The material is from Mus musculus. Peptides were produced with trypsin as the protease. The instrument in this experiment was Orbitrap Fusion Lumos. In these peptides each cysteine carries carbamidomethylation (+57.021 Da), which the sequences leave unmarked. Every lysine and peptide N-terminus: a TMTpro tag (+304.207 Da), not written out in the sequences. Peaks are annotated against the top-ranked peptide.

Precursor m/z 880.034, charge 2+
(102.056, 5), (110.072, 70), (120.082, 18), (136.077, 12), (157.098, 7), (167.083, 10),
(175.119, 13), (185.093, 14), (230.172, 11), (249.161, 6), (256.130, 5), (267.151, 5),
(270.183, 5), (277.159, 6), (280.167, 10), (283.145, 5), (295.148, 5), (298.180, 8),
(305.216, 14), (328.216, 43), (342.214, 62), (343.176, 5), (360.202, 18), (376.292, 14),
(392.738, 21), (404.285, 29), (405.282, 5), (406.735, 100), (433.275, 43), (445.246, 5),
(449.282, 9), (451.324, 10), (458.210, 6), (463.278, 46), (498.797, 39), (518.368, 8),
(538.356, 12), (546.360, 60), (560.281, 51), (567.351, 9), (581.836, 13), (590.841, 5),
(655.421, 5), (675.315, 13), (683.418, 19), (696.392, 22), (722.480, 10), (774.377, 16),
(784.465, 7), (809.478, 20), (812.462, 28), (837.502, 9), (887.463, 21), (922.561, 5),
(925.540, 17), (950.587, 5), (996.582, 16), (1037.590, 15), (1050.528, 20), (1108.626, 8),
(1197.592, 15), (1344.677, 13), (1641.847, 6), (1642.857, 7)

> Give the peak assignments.
imm. E 102.056; imm. Y 136.077; tag ion 305.216; a1 376.292; b1 404.285; y1 451.324; y2 538.356; b2 567.351; b3 696.392; y4 722.480; b4 809.478; y5 837.502; b5 922.561; y6 950.587; b6 1037.590; b7 1108.626

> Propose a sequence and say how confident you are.
VYELIDALSK, firm
Likely also present: QLHELAPSIFFYLVDAEQGR, 3+, precursor 879.82. Ions: y1 175.119; y3 360.202; b2 546.360; y5 560.281; b3 683.418; y7 774.377; b4 812.462; y8 887.463; b6 996.582; y9 1050.528; y10 1197.592